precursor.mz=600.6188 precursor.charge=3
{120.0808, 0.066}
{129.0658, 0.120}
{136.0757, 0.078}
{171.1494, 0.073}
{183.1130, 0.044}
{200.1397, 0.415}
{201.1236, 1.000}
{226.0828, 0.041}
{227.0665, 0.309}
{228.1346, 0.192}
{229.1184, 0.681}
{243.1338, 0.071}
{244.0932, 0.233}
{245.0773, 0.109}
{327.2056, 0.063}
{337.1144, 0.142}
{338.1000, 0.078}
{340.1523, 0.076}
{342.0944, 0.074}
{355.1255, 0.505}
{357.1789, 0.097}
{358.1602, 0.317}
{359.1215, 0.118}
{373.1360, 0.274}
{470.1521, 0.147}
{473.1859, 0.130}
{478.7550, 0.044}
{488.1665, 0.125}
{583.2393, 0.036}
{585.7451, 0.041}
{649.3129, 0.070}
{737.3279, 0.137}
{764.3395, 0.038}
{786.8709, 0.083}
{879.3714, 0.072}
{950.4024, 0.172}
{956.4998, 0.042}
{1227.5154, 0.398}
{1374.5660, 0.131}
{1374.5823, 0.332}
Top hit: NIVVFGGYADDGREC[Carbamidomethyl]K (99%)
PTMs: carbamidomethylation on C15
Elemental formula: C77H118N22O26S
Calculated monoisotopic mass: 1798.8308 Da
Error: +2.1 ppm
Intensity explained: 32%
Bond coverage: 9 of 15
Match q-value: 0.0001
From protein: Kelch domain-containing protein 4 (LOC113492962, A0A7E5VE23)
Organism: Trichoplusia ni
Precursor neutral mass: 1798.835 Da
Stretches of unproven order: N1-I2, G7-Y8, G12-K16
Peak annotations:
120.08,imm(F)
136.08,imm(Y)
200.14,a2
228.13,b2
327.21,b3
359.12,int ADDG
585.75,y10++
649.31,y5
737.33,y13++
764.34,y6
786.87,y14++
879.37,y7
950.40,y8
1227.52,y11
1374.58,y12

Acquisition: The study's record names Spodoptera frugiperda and Trichoplusia ni. The digestion used trypsin. Fragment m/z values are singly charged equivalents where a charge could be assigned, and as recorded otherwise.